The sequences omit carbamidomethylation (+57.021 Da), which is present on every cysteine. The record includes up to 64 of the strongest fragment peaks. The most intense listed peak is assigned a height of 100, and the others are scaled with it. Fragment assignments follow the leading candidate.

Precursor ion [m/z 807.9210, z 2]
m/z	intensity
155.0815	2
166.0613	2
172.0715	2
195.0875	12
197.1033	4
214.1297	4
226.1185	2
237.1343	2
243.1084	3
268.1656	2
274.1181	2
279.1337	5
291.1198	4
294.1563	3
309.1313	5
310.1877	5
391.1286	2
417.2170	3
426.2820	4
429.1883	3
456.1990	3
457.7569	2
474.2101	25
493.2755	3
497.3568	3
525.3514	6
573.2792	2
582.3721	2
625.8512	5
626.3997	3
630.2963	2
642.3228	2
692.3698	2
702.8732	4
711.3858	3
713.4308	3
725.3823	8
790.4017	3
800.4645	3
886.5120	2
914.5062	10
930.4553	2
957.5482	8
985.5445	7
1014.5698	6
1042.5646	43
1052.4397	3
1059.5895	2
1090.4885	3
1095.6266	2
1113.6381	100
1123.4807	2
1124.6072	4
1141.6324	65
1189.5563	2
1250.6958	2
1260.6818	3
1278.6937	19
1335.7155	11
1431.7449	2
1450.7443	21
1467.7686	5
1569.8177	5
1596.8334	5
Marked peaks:
172.07	internal GN
195.09	internal HG
197.10	b2-NH3
214.13	b2
237.13	internal VH
243.11	internal NAG
294.16	internal GVH
309.13	internal HGN
310.19	b3-NH3
426.28	b4
456.20	y4-H2O
457.76	b9(2+)
474.21	y4
493.28	b10(2+)
497.36	a5
525.35	b5
573.28	y5
626.40	b6
630.30	y6
713.43	b7
725.38	b15(2+)
800.46	b8
886.51	a9
914.51	b9
957.55	a10
985.54	b10
1014.57	a11
1042.56	b11
1090.49	y11
1113.64	a12
1124.61	b12-NH3
1141.63	b12
1189.56	y12
1250.70	a13
1260.68	b13-H2O
1278.69	b13
1335.72	b14
1431.74	b15-H2O
Best hit: GRIVVTSSNAGVHGNF - firm, 99%
Modified residues: none; Formula: C69H111N23O22; Matched intensity: 81%; Source protein: SCP2 domain-containing protein (dhs-28, Q21481); Position in protein: 142-157; Species: Caenorhabditis elegans

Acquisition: Origin (species): Caenorhabditis elegans. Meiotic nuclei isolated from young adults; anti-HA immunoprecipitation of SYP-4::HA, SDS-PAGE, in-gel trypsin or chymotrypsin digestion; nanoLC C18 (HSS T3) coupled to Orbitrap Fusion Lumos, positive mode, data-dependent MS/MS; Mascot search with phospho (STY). Experimental condition: strain: syp-4::ha(ie29); gfp::cosa-1(meIs8); genotype: HA-tagged SYP-4, GFP-tagged COSA-1; material: meiotic nuclei from germline; time: young adult (48 hours after L1); medium: peptone-enriched nematode growth medium with E. coli OP50; treatment: bait: anti-HA antibody (SYP-4::HA); extract: anti-HA immunoprecipitation, in-gel digestion. Digestion was done with chymotrypsin.